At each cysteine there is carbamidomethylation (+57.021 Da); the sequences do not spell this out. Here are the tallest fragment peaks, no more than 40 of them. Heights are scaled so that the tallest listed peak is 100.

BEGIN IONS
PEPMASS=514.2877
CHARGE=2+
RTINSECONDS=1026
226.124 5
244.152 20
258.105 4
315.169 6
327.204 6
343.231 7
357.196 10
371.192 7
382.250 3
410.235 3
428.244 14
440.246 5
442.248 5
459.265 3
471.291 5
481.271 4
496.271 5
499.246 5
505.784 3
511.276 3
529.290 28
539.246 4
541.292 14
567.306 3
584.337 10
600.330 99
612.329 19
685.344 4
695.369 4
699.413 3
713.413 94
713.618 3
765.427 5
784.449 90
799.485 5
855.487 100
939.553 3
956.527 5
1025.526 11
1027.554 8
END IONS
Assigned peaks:
- 343.231: y3 +VPK
- 529.290: y5 +AD
- 600.330: y6 +A
- 713.413: y7 +L
- 784.449: y8 +A
- 855.487: y9 +A
- 956.527: y10 +T
- 428.244: b5
- 685.344: b8 +AAD
- 440.246: y4-18
- 410.235: b5-18
- 481.271: b6-18
- 258.105: AAD internal
- 371.192: LAAD internal
Peptide: ATAALAADVPK, very high
Precursor mass error: -9.8 ppm | Share of listed intensity explained: 73% | Bond coverage: 7 of 10 | Protein: AMP-activated protein kinase glycogen-binding domain-containing protein (PDIGIT_LOCUS15635, A0A9W4USU9) | Residues: 500-510 | Protein's organism: Periconia digitata | Neutral mass: 1026.561 Da | Residues whose order the peaks leave open: A7-D8, V9-K11

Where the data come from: Organism(s): Periconia digitata. Recorded for this sample: strain: Y3 (CNCM I-4278); material: mycelium. Digested with trypsin. Instrument: timsTOF Pro.